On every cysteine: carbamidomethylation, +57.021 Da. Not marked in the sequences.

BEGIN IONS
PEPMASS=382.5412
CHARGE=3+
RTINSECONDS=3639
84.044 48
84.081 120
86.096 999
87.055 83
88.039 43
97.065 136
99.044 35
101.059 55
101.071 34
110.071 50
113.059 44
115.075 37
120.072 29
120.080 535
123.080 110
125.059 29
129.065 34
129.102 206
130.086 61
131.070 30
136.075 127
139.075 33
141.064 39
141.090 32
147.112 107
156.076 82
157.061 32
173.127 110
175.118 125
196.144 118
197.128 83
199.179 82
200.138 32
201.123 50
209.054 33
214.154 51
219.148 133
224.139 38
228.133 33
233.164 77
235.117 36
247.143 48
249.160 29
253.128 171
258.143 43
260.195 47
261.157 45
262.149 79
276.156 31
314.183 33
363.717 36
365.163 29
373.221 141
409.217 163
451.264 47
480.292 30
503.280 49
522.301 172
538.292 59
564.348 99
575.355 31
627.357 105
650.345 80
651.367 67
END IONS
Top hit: NSAFVFVKPH
P(correct): 70%
Also possible: none
Fragment assignments:
Imm-K-NH3 84.081
a1 87.055
Imm-H 110.071
Imm-F 120.080
y1 156.076
y2-H2O 235.117
y2 253.128
y5^2+ 314.183
y6^2+ 363.717
y4 480.292
y5 627.357

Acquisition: Seawater sequentially filtered (10, 3, 0.2 µm); 0.2 µm filter proteins extracted, TCA precipitated, SDS-PAGE separated into 20 gel slices, in-gel trypsin digestion; label-free LC-MS/MS on Q Exactive. Experimental condition: organism: bacterioplankton community (unclassified bacteria); material: seawater, 0.2-3 µm filter fraction (free-living bacteria); setting: coastal North Sea, 1 m depth, spring phytoplankton bloom; time: sampling day 7; time of day: 9 pm (late); fraction: gel slice 19. The peptides come from proteins digested with trypsin. Setup: Q Exactive, HCD.